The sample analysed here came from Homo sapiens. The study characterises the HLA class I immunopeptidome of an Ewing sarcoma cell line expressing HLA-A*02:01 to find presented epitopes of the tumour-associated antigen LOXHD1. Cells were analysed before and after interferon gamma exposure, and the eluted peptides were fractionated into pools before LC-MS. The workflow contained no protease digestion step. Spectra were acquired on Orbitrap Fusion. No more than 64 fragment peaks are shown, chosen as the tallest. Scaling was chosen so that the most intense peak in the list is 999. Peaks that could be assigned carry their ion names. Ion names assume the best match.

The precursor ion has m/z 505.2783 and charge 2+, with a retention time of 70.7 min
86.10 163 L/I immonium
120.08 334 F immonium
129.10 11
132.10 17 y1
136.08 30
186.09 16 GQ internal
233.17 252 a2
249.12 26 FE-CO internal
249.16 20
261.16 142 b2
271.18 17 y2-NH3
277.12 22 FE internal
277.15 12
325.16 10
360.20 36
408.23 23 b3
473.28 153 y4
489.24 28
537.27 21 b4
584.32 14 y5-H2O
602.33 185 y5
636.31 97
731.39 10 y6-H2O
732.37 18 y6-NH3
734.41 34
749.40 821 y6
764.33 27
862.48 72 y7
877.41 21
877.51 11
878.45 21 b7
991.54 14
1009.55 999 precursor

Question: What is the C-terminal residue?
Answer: That is leucine or isoleucine (L/I).

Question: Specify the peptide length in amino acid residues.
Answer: Number of residues: 8.

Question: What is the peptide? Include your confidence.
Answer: FLFEGQRI
Confidence: very strong, 99%